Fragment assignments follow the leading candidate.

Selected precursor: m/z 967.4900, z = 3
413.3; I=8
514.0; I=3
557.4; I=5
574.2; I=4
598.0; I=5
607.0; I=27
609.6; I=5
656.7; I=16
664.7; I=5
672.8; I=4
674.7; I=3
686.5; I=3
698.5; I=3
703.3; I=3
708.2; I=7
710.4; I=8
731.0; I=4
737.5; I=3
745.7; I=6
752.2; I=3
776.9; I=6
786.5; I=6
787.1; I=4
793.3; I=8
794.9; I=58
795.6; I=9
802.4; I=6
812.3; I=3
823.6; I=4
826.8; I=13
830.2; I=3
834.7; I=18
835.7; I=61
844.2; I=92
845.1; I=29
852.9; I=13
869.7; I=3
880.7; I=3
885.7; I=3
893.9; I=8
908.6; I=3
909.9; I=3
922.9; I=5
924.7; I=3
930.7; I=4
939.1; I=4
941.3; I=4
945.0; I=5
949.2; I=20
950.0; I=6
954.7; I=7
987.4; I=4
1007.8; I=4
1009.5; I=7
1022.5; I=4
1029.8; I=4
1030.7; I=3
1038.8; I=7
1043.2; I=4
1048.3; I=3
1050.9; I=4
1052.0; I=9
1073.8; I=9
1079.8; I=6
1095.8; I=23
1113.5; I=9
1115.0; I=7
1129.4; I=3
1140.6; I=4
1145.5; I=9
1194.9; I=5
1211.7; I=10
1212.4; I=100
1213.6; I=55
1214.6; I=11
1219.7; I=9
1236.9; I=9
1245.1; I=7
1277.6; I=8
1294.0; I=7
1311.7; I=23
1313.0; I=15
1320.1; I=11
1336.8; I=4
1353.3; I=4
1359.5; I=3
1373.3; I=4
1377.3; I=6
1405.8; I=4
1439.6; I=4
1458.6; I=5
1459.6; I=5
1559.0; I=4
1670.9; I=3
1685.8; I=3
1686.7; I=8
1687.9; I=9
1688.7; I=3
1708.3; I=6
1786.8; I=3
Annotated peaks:
y6: 710.4
y10: 1212.4
y10²⁺: 607.0
y11 +V: 1311.7
y12 +F: 1458.6
y14 +N[Deamidated]N: 1687.9
y14²⁺: 844.2
y15 +V: 1786.8
y18²⁺ +SVE: 1052.0
y21²⁺ +IKE: 1236.9
y23²⁺ +SI: 1336.8
b14²⁺: 795.6
b19²⁺: 1095.8
b22²⁺ +TFD: 1277.6
b23²⁺ +A: 1313.0
y11²⁺ or b12-NH3²⁺: 656.7
y15²⁺ or b16²⁺: 893.9
y12 iso1: 1459.6
Sequence: N[Deamidated]LSIIKESVEVN[Deamidated]NFVPEYLTFDAEK
Confidence: 0.35
Alternatives: N[Deamidated]LSIIKESVEVNN[Deamidated]FVPEYLTFDAEK, 0.30; NLSIIKESVEVN[Deamidated]NFVPEYLTFDAEK picked at isotope +1, 0.15
Observed mass: 2899.448 Da

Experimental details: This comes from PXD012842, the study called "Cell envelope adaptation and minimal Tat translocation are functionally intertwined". This one is from Bacillus subtilis subsp. subtilis. Peptides were produced with trypsin as the protease. Precursors were fragmented using CID; instrument: LTQ Orbitrap. Low-resolution MS/MS; allow 0.5 m/z on fragment masses.